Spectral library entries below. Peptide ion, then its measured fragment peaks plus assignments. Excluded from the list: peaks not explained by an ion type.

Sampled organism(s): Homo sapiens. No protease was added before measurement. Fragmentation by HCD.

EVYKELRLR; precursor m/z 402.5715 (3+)
(136.076 4778) "imm. Y"
(175.119 1427) "y1"
(201.123 3831) "a2"
(211.107 421) "b2-H2O"
(229.118 273) "b2"
(270.194 252) "y2-H2O"
(279.198 3989) "y4++"
(288.203 513) "y2"
(292.167 831) "internal YK"
(326.534 927) "y7+++"
(334.714 444) "y5-H2O++"
(343.719 2162) "y5++"
(396.568 2749) "prec-H2O+++"
(399.254 1454) "y6-NH3++"
(407.766 5889) "y6++"
(427.273 430) "y3-NH3"
(480.787 1125) "y7-NH3++"
(489.298 10000) "y7++"
(538.831 1057) "y8++"
(540.360 413) "y4-NH3"
(557.385 368) "y4"
(631.310 325) "b5-H2O"
(669.406 1851) "y5-NH3"
(686.428 654) "y5"
(797.507 388) "y6-NH3"
Conf.: 0.99

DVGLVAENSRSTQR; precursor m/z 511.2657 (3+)
(143.118 305) "internal GL-CO"
(171.114 280) "internal GL"
(175.119 660) "y1"
(187.108 5454) "a2"
(215.102 1239) "b2"
(272.124 1476) "b3"
(386.217 220) "y3-H2O"
(424.720 383) "y7++"
(489.240 232) "y8++"
(524.763 2156) "y9++"
(574.294 4094) "y10++"
(630.837 482) "y11++"
(631.335 487) "y11++ M+1"
(650.834 336) "y12-NH3++"
(659.347 10000) "y12++"
(960.446 352) "y8-NH3"
(1031.495 310) "y9-NH3"
Conf.: 0.99

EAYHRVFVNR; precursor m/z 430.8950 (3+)
(110.071 1996) "imm. H"
(120.081 907) "imm. F"
(136.076 6699) "imm. Y"
(158.092 391) "y1-NH3"
(173.092 2581) "a2"
(175.121 2140) "y1"
(183.077 911) "b2-H2O"
(201.087 444) "b2"
(272.135 740) "y2-NH3"
(289.162 1029) "y2"
(301.131 388) "internal YH"
(309.847 3452) "y7+++"
(320.154 2311) "b5-H2O++"
(364.203 1312) "y8+++"
(369.686 668) "b6-H2O++"
(387.227 782) "y6-NH3++"
(388.230 2661) "y3"
(395.738 4900) "y6++"
(424.892 5020) "prec-H2O+++"
(443.223 469) "b7-H2O++"
(455.754 1890) "y7-NH3++"
(464.267 10000) "y7++"
(483.194 606) "b4-H2O"
(535.301 2554) "y4"
(537.287 777) "y8-NH3++"
(545.799 7036) "y8++"
(572.802 407) "y9-NH3++"
(581.317 3044) "y9++"
(634.367 2576) "y5"
(639.298 547) "b5-H2O"
(773.435 745) "y6-NH3"
Conf.: 0.99

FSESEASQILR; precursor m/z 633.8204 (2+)
(120.081 10000) "imm. F"
(175.120 2035) "y1"
(207.113 4500) "a2"
(217.101 1325) "b2-H2O"
(235.108 3440) "b2"
(288.208 1087) "y2"
(346.140 2725) "b3-H2O"
(401.292 1127) "y3"
(433.177 742) "b4-H2O"
(529.356 888) "y4"
(616.379 4492) "y5"
(687.416 4922) "y6"
(816.456 3585) "y7"
(886.465 744) "y8-NH3"
(903.488 9730) "y8"
(1014.533 798) "y9-H2O"
(1032.530 5635) "y9"
(1119.564 4885) "y10"
Conf.: 0.99

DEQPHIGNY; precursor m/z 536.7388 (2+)
(110.071 952) "imm. H"
(136.076 8319) "imm. Y"
(182.081 2968) "y1"
(217.082 10000) "a2"
(245.076 5446) "b2"
(348.205 1220) "internal PHI"
(373.138 972) "b3"
(466.234 1014) "y4"
(603.283 3417) "y5"
(700.341 8413) "y6"
(811.376 2834) "y7-NH3"
(828.405 2032) "y7"
(891.389 1323) "b8"
Conf.: 0.99